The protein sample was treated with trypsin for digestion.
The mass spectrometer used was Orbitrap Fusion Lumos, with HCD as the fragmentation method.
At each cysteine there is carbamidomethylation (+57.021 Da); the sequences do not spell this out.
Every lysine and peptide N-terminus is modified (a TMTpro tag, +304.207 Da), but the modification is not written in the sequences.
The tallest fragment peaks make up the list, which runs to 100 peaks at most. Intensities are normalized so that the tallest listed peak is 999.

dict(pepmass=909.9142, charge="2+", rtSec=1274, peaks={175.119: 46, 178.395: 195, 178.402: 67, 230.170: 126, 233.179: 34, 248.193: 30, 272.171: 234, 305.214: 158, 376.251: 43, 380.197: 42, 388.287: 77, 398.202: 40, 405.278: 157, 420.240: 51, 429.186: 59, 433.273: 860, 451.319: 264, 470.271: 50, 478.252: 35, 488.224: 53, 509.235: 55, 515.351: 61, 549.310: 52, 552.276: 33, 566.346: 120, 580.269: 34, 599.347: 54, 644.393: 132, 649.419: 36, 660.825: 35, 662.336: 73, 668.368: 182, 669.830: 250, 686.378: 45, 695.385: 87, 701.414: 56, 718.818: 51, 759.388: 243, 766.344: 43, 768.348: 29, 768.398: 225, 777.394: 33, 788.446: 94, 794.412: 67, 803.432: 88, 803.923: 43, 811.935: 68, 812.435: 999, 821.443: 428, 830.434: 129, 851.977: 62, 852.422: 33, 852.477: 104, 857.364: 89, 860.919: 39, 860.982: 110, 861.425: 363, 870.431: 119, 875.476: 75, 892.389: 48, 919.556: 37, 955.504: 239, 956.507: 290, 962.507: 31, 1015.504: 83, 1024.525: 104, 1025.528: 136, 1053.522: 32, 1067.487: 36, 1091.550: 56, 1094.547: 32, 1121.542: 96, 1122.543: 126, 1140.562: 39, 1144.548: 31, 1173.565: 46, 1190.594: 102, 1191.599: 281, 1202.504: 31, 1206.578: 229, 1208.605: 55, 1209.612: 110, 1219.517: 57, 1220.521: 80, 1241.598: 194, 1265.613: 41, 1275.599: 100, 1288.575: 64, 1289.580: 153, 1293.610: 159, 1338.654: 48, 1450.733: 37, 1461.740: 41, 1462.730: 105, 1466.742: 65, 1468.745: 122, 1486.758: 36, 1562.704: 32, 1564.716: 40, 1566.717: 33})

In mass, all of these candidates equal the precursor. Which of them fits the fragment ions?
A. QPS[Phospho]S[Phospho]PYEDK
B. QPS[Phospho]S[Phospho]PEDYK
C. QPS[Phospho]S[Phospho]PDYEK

A, QPS[Phospho]S[Phospho]PYEDK. In terms of matched b and y ions, the counts are 6 for A, 4 for B and 4 for C.

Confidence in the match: firm
What each peak is:
433.273: b(1)
956.507: y(5) M+1
451.319: y(1)
955.504: y(5)
305.214: whole tag
405.278: a(1)
566.346: y(2)
1024.525: y(6)-H3PO4
695.385: y(3)
1288.575: y(8)-H3PO4
599.347: b(3)-H3PO4
766.344: b(4)-H3PO4
860.919: parent-H3PO4++
478.252: y(5)++